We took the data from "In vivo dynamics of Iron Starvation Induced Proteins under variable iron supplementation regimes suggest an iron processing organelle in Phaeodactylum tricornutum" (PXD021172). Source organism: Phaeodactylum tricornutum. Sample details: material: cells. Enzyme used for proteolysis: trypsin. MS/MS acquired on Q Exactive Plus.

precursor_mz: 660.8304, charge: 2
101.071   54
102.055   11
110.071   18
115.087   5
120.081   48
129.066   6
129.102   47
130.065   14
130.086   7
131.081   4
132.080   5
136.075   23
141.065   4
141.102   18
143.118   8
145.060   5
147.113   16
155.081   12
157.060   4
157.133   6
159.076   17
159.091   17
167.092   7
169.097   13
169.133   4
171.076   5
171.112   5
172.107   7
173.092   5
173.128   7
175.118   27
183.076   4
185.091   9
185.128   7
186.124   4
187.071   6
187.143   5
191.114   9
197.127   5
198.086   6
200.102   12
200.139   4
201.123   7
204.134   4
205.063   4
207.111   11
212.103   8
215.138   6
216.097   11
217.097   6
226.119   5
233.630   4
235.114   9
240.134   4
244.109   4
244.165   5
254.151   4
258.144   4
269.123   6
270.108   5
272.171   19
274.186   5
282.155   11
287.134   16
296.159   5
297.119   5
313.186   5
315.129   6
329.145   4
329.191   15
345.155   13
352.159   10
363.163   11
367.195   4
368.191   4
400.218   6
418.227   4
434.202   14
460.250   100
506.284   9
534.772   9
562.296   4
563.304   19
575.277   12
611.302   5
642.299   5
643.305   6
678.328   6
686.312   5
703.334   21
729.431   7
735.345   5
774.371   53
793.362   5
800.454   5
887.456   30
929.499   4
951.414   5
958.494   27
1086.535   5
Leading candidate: FSQALAQDP(+15.99)ATR [likely]
Peak annotations:
m/z 175.12: y1
m/z 460.25: y4
m/z 575.28: y5
m/z 703.33: y6
m/z 774.37: y7
m/z 887.46: y8
m/z 958.49: y9
m/z 363.16: b3
m/z 434.20: b4
m/z 329.19: y3-H2O
m/z 686.31: y6-NH3
m/z 534.77: y10-H2O^2
m/z 217.10: b2-H2O
m/z 345.16: b3-H2O
m/z 207.11: a2
m/z 269.12: SQA-H2O internal
m/z 287.13: SQA internal
m/z 313.19: QAL internal
m/z 315.13: AQD internal
m/z 400.22: SQAL internal
m/z 101.07: immonium Q
m/z 120.08: immonium F